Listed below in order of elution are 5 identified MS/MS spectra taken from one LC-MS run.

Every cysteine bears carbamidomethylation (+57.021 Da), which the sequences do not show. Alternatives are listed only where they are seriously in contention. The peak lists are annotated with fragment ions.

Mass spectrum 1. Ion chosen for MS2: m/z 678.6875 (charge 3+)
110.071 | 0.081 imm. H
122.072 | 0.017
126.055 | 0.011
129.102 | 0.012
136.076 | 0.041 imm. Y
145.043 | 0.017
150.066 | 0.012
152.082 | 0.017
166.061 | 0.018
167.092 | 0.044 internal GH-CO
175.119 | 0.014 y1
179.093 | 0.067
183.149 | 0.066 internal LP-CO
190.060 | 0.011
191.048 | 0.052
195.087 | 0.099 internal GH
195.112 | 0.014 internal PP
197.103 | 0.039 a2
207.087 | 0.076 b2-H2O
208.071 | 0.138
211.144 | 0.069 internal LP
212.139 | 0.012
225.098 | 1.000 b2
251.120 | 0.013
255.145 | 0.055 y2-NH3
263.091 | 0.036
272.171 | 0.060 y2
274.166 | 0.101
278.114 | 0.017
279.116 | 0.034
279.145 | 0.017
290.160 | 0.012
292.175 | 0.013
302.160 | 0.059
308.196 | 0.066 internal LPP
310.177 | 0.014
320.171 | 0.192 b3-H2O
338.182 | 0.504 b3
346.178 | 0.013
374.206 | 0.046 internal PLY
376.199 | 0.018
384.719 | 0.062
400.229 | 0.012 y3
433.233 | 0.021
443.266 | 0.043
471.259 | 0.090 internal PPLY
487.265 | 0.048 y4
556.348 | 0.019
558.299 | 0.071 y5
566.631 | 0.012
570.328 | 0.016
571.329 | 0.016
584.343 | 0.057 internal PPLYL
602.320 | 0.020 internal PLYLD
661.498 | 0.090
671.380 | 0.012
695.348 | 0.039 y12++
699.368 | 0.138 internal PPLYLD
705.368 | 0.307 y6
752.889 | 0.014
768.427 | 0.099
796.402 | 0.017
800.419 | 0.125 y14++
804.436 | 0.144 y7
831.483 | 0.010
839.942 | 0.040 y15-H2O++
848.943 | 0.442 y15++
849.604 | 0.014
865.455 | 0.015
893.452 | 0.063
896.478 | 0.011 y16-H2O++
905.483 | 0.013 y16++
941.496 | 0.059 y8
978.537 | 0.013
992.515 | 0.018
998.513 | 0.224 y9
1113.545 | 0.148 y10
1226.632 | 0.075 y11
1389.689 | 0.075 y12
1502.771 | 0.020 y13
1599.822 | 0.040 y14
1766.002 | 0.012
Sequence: SHLPPLYLDGHVFASQPR
Estimated confidence: 99%

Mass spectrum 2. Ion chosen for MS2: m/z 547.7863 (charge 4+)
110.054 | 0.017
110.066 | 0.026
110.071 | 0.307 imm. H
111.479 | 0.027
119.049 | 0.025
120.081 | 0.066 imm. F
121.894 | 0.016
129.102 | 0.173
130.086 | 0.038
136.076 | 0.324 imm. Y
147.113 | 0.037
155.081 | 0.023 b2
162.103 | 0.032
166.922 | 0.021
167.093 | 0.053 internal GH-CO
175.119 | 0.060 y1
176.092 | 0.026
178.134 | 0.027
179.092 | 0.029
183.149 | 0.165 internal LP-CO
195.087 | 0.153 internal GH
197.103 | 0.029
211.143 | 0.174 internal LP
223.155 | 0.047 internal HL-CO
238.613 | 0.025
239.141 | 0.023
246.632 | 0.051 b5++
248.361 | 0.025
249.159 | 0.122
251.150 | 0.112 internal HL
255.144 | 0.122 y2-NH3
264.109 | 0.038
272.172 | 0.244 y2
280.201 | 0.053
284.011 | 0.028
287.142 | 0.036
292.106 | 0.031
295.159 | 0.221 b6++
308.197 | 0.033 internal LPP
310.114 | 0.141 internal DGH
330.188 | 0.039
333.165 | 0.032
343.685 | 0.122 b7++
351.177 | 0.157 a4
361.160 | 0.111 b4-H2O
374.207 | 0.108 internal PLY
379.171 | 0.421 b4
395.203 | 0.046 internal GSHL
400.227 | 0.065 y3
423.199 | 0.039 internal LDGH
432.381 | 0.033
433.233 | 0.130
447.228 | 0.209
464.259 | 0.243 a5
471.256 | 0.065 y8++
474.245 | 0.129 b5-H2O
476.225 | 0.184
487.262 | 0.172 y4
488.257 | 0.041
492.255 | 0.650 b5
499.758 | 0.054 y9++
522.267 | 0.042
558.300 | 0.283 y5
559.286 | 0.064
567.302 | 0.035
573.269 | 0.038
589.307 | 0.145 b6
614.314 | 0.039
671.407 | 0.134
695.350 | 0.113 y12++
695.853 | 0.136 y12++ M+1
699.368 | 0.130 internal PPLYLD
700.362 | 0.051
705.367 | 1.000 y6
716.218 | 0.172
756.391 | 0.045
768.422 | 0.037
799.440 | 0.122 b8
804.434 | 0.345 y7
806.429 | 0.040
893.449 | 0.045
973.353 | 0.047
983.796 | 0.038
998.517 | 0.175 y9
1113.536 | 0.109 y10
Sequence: PGSHLPPLYLDGHVFASQPR
Estimated confidence: 99%

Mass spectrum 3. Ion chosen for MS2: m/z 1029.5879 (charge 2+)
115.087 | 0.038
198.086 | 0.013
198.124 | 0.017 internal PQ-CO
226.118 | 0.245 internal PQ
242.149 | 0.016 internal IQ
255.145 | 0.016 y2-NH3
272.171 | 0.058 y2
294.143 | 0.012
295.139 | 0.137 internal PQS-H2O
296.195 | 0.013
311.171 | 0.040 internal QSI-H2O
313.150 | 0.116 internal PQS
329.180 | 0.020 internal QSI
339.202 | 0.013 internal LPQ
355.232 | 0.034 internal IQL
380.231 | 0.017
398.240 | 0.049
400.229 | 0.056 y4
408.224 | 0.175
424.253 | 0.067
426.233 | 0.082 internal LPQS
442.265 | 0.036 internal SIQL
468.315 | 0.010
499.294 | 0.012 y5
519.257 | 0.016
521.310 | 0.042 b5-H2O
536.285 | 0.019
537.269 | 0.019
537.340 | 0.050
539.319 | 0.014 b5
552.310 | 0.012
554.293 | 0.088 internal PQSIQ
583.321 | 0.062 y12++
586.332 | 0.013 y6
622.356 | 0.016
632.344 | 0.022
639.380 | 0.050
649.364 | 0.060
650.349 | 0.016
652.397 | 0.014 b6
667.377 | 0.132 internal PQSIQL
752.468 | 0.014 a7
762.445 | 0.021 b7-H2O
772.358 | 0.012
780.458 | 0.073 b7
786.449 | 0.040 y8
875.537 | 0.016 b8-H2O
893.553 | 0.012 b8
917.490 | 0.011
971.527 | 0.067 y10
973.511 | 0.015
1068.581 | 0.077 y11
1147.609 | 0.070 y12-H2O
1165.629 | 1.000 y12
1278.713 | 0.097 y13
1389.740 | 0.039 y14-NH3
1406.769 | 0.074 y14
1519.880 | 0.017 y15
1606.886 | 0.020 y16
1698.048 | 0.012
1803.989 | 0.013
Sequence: ILPQSIQLPPGQSLSVGAPR
Estimated confidence: 99%

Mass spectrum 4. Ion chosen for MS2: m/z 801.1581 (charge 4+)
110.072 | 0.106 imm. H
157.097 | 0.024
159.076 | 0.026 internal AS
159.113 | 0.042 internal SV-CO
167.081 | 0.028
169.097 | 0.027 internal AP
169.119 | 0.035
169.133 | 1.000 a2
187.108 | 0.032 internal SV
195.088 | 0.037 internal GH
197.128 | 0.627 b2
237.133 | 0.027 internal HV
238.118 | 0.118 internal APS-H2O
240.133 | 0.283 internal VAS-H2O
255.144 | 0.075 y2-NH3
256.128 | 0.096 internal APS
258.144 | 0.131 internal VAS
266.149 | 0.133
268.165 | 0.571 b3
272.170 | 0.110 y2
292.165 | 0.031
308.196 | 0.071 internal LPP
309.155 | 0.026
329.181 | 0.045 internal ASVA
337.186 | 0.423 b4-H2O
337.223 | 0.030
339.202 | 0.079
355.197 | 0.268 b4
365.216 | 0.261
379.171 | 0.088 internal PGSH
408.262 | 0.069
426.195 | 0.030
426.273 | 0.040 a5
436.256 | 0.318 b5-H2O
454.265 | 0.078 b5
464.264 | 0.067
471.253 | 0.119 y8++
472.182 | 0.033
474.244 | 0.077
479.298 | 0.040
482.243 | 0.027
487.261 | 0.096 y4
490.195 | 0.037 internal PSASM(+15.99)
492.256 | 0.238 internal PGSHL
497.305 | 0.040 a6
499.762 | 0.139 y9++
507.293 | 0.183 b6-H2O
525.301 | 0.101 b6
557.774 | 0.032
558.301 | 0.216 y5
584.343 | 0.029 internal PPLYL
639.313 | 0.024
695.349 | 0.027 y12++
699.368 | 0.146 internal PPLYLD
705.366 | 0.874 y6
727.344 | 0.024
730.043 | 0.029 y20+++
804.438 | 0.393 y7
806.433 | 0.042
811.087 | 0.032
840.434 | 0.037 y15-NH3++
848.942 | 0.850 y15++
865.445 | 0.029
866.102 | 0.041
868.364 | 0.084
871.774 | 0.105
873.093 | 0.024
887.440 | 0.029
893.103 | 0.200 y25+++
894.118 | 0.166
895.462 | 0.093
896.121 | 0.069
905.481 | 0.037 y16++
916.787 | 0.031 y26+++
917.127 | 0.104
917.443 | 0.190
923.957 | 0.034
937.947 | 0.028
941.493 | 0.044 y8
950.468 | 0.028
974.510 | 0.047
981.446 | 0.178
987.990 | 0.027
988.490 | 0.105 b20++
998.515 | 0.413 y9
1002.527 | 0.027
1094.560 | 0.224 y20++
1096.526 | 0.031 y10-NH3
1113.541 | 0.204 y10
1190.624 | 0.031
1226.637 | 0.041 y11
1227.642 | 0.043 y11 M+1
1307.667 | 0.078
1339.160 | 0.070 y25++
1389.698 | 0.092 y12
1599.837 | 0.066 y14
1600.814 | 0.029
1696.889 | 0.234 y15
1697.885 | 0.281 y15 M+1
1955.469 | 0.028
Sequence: PVASVAPSASM(+15.99)PGSHLPPLYLDGHVFASQPR
Estimated confidence: 99%

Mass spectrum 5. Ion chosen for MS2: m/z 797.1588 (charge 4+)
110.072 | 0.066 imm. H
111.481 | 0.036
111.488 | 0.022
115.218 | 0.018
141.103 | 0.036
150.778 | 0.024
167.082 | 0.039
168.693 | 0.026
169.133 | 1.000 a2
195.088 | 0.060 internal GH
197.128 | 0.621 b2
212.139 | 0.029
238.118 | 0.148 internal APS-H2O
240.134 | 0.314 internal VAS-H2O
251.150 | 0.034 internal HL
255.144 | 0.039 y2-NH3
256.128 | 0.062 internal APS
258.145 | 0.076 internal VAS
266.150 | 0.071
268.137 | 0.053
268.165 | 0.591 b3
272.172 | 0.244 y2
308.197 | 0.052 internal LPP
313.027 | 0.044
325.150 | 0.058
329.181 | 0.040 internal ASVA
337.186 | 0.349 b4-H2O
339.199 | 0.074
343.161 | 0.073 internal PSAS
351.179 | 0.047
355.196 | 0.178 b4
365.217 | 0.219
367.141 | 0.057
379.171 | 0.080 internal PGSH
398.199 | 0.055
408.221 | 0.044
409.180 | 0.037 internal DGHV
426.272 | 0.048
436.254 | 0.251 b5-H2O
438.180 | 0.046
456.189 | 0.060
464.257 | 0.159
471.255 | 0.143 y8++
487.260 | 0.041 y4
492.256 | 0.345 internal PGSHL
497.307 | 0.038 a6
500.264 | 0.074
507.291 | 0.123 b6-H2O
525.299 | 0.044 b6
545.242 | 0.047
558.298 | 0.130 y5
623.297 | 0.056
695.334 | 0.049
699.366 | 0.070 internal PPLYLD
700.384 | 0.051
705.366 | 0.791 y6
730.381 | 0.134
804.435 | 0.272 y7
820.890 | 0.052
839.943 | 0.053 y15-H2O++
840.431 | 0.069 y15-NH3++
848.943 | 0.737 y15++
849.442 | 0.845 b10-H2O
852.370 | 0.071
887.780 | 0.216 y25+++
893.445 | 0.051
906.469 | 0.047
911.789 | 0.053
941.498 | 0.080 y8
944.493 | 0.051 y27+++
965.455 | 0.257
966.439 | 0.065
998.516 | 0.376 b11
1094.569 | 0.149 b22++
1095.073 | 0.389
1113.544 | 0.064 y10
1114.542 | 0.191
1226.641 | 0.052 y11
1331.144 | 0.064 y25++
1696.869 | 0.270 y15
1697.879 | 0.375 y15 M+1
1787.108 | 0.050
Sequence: PVASVAPSASMPGSHLPPLYLDGHVFASQPR
Estimated confidence: 99%

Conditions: Derived from Homo sapiens. Peptides were fragmented with HCD.